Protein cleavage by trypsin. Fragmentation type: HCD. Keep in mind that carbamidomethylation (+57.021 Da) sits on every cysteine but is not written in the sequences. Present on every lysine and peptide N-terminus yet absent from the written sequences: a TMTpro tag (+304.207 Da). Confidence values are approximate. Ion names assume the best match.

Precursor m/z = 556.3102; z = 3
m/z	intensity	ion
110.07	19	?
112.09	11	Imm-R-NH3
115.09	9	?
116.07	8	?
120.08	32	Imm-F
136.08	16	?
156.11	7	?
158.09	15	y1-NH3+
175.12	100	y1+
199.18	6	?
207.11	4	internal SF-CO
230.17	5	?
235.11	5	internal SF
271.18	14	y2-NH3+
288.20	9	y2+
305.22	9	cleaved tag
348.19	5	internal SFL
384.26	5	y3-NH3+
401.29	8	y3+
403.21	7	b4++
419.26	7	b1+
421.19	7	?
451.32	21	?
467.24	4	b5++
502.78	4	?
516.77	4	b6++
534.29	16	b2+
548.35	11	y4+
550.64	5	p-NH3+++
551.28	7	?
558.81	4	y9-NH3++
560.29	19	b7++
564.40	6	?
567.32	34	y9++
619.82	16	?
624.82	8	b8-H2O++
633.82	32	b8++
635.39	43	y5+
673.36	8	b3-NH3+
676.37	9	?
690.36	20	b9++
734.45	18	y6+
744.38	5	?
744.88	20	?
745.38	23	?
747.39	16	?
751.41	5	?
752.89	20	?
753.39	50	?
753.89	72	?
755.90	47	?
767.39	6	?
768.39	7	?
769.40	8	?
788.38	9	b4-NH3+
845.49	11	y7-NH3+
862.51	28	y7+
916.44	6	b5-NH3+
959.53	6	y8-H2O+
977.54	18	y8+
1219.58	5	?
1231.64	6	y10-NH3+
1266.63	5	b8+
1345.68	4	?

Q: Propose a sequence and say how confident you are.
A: NDRDQVSFLIR
Certainty: very high, 99%